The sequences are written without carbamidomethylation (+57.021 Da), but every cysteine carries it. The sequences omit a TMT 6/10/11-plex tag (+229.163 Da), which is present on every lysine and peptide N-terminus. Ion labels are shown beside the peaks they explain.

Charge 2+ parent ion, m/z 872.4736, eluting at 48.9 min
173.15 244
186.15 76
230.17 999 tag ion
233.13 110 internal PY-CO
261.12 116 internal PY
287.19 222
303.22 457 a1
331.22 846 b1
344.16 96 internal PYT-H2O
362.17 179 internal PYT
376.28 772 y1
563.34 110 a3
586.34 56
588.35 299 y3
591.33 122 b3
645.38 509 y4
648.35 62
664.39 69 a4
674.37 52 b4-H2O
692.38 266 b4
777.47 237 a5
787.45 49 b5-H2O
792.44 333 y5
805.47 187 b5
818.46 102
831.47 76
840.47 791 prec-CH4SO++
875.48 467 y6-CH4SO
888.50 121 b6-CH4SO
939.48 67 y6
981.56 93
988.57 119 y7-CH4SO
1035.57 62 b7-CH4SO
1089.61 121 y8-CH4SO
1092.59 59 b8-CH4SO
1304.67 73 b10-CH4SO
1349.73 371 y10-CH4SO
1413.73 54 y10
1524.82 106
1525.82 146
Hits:
1. TPYTIM[+15.9949]FGPDK, very strong, 99%
Mass error: +0.4 ppm | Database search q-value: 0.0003 | Measured neutral mass: 1742.933 Da | Order taken from the database: P2-Y3, P9-D10

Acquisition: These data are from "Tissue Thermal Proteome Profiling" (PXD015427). Biological source: Rattus norvegicus. The digest was prepared with trypsin. The mass spectrometer used was Q Exactive, with HCD as the fragmentation method.